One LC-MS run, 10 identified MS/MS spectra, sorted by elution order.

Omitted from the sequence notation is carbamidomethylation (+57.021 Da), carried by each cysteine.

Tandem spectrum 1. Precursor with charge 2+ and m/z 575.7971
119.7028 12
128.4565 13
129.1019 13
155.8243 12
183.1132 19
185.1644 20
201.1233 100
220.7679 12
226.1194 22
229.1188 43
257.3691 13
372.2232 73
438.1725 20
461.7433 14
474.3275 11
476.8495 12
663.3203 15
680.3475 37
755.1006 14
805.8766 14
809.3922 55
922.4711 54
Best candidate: EVIENGHPQK
Probability: 0.90
Modifications: none; Elemental formula: C49H79N15O17; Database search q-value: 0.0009
Peak annotations: {"129.1019": "y1-H2O", "201.1233": "a2", "226.1194": "internal PQ", "229.1188": "b2", "372.2232": "y3", "438.1725": "internal ENGH", "461.7433": "y8^2+", "663.3203": "y6-NH3", "680.3475": "y6", "809.3922": "y7", "922.4711": "y8"}

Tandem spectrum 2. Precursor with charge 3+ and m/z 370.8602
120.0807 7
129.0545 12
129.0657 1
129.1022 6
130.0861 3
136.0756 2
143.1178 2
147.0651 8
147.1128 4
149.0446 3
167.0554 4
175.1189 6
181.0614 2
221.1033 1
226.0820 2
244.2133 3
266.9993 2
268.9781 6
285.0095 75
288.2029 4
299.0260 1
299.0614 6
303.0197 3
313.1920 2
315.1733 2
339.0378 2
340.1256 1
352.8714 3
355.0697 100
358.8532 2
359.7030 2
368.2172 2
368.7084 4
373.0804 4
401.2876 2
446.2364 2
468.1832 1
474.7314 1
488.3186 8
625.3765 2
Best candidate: QNDQHSLLR
Probability: 0.90
Modifications: none; Elemental formula: C45H75N17O16; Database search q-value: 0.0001
Peak annotations: {"175.1189": "y1", "226.0820": "b2-NH3", "288.2029": "y2", "313.1920": "y5^2+", "340.1256": "b3-H2O", "368.2172": "y6-H2O^2+", "368.7084": "y6-NH3^2+", "401.2876": "y3", "468.1832": "b4-H2O", "488.3186": "y4", "625.3765": "y5"}

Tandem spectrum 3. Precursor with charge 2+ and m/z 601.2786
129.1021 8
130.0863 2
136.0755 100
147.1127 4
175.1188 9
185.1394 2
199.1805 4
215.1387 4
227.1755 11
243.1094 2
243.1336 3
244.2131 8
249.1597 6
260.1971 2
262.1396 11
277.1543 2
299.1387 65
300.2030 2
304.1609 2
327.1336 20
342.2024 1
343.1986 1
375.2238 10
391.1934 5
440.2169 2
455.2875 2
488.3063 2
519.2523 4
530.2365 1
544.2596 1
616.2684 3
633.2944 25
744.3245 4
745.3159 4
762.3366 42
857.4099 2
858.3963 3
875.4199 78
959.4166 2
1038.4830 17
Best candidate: YYLENQSER
Probability: 0.99
Modifications: none; Elemental formula: C52H76N14O19; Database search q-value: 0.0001
Peak annotations: {"136.0755": "Imm-Y", "175.1188": "y1", "215.1387": "internal LE-CO", "243.1094": "internal NQ", "243.1336": "internal LE", "249.1597": "internal YL-CO", "277.1543": "internal YL", "299.1387": "a2", "304.1609": "y2", "327.1336": "b2", "391.1934": "y3", "440.2169": "b3", "519.2523": "y4", "616.2684": "y5-NH3", "633.2944": "y5", "744.3245": "y6-H2O", "745.3159": "y6-NH3", "762.3366": "y6", "857.4099": "y7-H2O", "858.3963": "y7-NH3", "875.4199": "y7", "1038.4830": "y8"}

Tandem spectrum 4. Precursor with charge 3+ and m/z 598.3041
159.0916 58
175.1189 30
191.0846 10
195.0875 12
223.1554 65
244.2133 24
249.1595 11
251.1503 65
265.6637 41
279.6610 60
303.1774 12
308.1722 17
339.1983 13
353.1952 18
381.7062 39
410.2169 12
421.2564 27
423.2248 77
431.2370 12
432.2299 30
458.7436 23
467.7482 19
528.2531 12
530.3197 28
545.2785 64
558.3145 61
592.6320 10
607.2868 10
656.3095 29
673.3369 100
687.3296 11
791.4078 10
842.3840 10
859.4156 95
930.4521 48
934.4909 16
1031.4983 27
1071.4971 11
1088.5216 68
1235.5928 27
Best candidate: HLIGHFGTAWQNQQR
Probability: 0.99
Modifications: none; Elemental formula: C80H117N27O21; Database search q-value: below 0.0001
Peak annotations: {"159.0916": "Imm-W", "175.1189": "y1", "195.0875": "internal GH", "223.1554": "a2", "251.1503": "b2", "279.6610": "b5^2+", "303.1774": "y2", "308.1722": "internal IGH", "353.1952": "b6^2+", "381.7062": "b7^2+", "421.2564": "b4", "423.2248": "b8-H2O^2+", "431.2370": "y3", "432.2299": "b8^2+", "458.7436": "b9-H2O^2+", "467.7482": "b9^2+", "528.2531": "y4-NH3", "530.3197": "a5", "545.2785": "y4", "558.3145": "b5", "592.6320": "parent-NH3^3+", "656.3095": "y5-NH3", "673.3369": "y5", "842.3840": "y6-NH3", "859.4156": "y6", "930.4521": "y7", "934.4909": "b9", "1031.4983": "y8", "1071.4971": "y9-NH3", "1088.5216": "y9", "1235.5928": "y10"}

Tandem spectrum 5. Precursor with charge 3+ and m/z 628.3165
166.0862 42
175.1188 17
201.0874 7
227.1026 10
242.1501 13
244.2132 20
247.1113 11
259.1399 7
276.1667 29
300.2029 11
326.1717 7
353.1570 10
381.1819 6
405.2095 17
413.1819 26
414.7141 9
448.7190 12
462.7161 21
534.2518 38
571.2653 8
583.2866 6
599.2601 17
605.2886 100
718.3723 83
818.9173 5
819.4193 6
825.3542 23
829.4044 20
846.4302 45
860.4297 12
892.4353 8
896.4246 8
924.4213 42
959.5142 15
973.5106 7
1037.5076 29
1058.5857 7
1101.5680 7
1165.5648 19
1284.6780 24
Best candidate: VM(ox)TNHPEVLQLAEETR
Probability: 0.99
Modifications: oxidation on M2; Elemental formula: C79H131N23O28S; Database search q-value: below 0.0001
Peak annotations: {"175.1188": "y1", "201.0874": "internal AE", "227.1026": "internal PE", "242.1501": "internal LQ", "247.1113": "b2", "259.1399": "y2-NH3", "276.1667": "y2", "326.1717": "internal PEV", "353.1570": "internal TNH", "405.2095": "y3", "413.1819": "b7^2+", "414.7141": "y7-H2O^2+", "462.7161": "b8^2+", "534.2518": "y4", "571.2653": "a5", "583.2866": "b10^2+", "599.2601": "b5", "605.2886": "y5", "718.3723": "y6", "818.9173": "y14^2+", "819.4193": "y14^2+ M+1", "825.3542": "b7", "829.4044": "y7-NH3", "846.4302": "y7", "860.4297": "b8-CH4SO", "892.4353": "y15^2+", "896.4246": "a8", "924.4213": "b8", "959.5142": "y8", "973.5106": "b9-CH4SO", "1037.5076": "b9", "1058.5857": "y9", "1101.5680": "b10-CH4SO", "1165.5648": "b10", "1284.6780": "y11"}

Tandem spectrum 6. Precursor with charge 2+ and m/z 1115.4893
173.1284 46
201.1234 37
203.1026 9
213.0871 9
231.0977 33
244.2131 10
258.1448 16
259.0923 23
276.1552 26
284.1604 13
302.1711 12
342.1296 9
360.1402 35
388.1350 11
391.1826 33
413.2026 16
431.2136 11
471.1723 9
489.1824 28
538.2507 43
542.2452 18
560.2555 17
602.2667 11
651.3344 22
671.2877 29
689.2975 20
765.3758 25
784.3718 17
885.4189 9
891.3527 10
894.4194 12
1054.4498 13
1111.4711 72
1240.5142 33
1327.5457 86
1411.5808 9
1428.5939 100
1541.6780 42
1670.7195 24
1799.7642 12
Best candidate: TVTEEELTSEGCENLFDEK
Probability: 0.99
Modifications: only the fixed ones; Elemental formula: C92H144N22O40S; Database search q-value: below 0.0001
Peak annotations: {"173.1284": "a2", "201.1234": "b2", "203.1026": "internal TE-CO", "213.0871": "internal TE-H2O", "231.0977": "internal TE", "258.1448": "y2-H2O", "259.0923": "internal EE", "276.1552": "y2", "284.1604": "b3-H2O", "302.1711": "b3", "342.1296": "internal TEE-H2O", "360.1402": "internal TEE", "388.1350": "internal EEE", "391.1826": "y3", "413.2026": "b4-H2O", "431.2136": "b4", "489.1824": "internal TEEE", "538.2507": "y4", "542.2452": "b5-H2O", "560.2555": "b5", "651.3344": "y5", "671.2877": "b6-H2O", "689.2975": "b6", "765.3758": "y6", "784.3718": "b7-H2O", "885.4189": "b8-H2O", "894.4194": "y7", "1054.4498": "y8", "1111.4711": "y9", "1240.5142": "y10", "1327.5457": "y11", "1428.5939": "y12", "1541.6780": "y13", "1670.7195": "y14", "1799.7642": "y15"}

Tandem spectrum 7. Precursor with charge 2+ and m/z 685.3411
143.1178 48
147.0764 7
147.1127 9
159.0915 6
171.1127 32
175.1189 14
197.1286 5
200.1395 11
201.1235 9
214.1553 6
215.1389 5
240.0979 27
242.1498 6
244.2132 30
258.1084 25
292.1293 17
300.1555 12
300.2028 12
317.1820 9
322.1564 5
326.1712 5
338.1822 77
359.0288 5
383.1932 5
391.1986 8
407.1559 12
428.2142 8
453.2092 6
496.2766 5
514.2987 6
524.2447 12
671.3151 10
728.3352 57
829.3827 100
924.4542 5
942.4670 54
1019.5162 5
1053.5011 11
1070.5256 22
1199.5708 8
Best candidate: GLEQLTGFADYR
Probability: 0.99
Modifications: none; Elemental formula: C61H92N16O20; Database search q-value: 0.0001
Peak annotations: {"143.1178": "a2", "171.1127": "b2", "175.1189": "y1", "197.1286": "internal LT-H2O", "214.1553": "internal QL-CO", "215.1389": "internal LT", "240.0979": "internal EQ-H2O", "242.1498": "internal QL", "258.1084": "internal EQ", "300.1555": "b3", "338.1822": "y2", "428.2142": "b4", "453.2092": "y3", "524.2447": "y4", "671.3151": "y5", "728.3352": "y6", "829.3827": "y7", "924.4542": "y8-H2O", "942.4670": "y8", "1053.5011": "y9-NH3", "1070.5256": "y9", "1199.5708": "y10"}

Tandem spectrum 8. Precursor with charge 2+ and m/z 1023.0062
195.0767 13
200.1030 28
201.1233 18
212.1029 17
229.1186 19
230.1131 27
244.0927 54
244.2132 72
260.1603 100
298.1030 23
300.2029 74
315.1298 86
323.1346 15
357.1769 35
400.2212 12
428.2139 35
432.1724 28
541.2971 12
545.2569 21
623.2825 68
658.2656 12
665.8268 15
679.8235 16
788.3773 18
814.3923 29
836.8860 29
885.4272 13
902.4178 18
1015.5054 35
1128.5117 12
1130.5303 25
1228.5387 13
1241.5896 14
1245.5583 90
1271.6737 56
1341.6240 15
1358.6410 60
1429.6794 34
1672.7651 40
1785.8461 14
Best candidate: STNELKDNIDDIAQDIIQ
Probability: 0.99
Modifications: none; Elemental formula: C85H141N23O35; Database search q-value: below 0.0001
Peak annotations: {"200.1030": "internal AQ", "201.1233": "internal ID-CO", "229.1186": "internal ID", "244.0927": "internal NE", "260.1603": "y2", "315.1298": "internal AQD", "357.1769": "internal NEL", "428.2139": "internal DIAQ", "432.1724": "b4", "545.2569": "b5", "623.2825": "b11^2+", "679.8235": "b12^2+", "788.3773": "b7", "836.8860": "b15^2+", "902.4178": "b8", "1015.5054": "b9", "1130.5303": "b10", "1228.5387": "b11-NH3", "1245.5583": "b11", "1341.6240": "b12-NH3", "1358.6410": "b12", "1429.6794": "b13", "1672.7651": "b15", "1785.8461": "b16"}

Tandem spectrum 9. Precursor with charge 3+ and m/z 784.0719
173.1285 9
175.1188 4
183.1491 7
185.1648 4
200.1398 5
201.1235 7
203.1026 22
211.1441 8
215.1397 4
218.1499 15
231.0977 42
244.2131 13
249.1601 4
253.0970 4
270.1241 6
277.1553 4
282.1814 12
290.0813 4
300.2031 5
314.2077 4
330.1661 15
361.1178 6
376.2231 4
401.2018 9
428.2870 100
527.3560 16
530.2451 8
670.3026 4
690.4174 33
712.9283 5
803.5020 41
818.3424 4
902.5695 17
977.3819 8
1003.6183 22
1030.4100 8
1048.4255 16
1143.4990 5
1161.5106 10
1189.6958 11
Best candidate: TEVAESACEALWTVLYVPLAK
Probability: 0.99
Modifications: only the fixed ones; Elemental formula: C107H168N24O33S; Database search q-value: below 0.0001
Peak annotations: {"183.1491": "internal PL-CO", "200.1398": "y2-H2O", "201.1235": "y2-NH3", "203.1026": "a2", "211.1441": "internal PL", "218.1499": "y2", "231.0977": "b2", "249.1601": "internal LY-CO", "277.1553": "internal LY", "282.1814": "internal PLA", "290.0813": "internal CE", "314.2077": "y3-NH3", "330.1661": "b3", "361.1178": "internal ACE", "376.2231": "internal VLY", "401.2018": "b4", "428.2870": "y4", "527.3560": "y5", "530.2451": "b5", "670.3026": "b7-H2O", "690.4174": "y6", "803.5020": "y7", "902.5695": "y8", "977.3819": "b9", "1003.6183": "y9", "1030.4100": "b10-H2O", "1048.4255": "b10", "1143.4990": "b11-H2O", "1161.5106": "b11", "1189.6958": "y10"}

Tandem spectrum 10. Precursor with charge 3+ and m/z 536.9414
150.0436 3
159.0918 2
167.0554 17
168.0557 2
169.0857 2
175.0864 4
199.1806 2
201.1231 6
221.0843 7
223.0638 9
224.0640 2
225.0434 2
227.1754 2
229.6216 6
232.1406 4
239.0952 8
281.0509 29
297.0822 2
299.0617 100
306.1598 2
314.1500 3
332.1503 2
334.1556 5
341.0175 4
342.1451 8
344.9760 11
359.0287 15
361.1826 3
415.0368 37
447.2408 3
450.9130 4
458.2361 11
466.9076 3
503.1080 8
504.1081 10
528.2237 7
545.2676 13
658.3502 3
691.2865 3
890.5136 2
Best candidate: FWLIEDFLSPEGR
Probability: 0.90
Modifications: none; Elemental formula: C77H109N17O21; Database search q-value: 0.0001
Peak annotations: {"159.0918": "Imm-W", "229.6216": "y4^2+", "232.1406": "y2", "306.1598": "a2", "334.1556": "b2", "361.1826": "y3", "447.2408": "b3", "458.2361": "y4", "545.2676": "y5", "658.3502": "y6"}

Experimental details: This one is from Entamoeba histolytica HM-1:IMSS. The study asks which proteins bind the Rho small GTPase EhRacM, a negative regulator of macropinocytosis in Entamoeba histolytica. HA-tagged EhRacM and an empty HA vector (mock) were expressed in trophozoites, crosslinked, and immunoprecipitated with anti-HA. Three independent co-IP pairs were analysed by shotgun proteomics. Experimental condition: strain: HM-1:IMSS; material: trophozoites; genotype: empty vector (pEhEx-HA mock); treatment: DSP crosslinking; medium: BIS medium; extract: anti-HA co-immunoprecipitation eluate. Cleavage enzyme: trypsin. Instrument: Orbitrap Fusion Lumos.